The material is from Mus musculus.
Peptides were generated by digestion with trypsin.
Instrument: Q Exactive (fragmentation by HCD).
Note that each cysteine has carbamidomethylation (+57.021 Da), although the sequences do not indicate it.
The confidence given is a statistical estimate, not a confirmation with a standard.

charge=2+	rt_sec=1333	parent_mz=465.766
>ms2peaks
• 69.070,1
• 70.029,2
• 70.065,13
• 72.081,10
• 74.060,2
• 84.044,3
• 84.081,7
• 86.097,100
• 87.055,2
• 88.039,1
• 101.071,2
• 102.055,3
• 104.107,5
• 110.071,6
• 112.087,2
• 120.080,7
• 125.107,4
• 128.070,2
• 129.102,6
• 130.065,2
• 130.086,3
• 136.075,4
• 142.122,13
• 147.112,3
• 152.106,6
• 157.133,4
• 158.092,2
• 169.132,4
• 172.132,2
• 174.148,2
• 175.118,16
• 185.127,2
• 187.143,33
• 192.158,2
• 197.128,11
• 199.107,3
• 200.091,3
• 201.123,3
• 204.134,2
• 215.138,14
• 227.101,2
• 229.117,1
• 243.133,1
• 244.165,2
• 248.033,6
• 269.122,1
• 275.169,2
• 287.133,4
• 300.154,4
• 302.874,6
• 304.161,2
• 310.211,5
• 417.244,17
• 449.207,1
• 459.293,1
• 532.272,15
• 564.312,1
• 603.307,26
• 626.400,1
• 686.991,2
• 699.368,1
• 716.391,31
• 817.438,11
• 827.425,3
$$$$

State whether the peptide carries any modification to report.
None.

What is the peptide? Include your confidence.
LTLADIER (prob. 99%)

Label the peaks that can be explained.
74.060 [Imm-T], 84.044 [Imm-E-H2O], 86.097 [Imm-L/I], 88.039 [Imm-D], 102.055 [Imm-E], 112.087 [Imm-R-NH3], 157.133 [internal-LA-CO], 158.092 [y1-NH3], 175.118 [y1], 185.127 [internal-LA], 187.143 [a2], 197.128 [b2-H2O], 201.123 [internal-DI-CO], 215.138 [b2], 229.117 [internal-DI], 243.133 [internal-IE], 287.133 [y2-NH3], 300.154 [internal-LAD], 304.161 [y2], 310.211 [b3-H2O], 417.244 [y3], 532.272 [y4], 603.307 [y5], 699.368 [y6-NH3], 716.391 [y6], 817.438 [y7]

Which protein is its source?
Electrogenic aspartate/glutamate antiporter SLC25A12, mitochondrial (Slc25a12, Q8BH59), residues 284 to 291.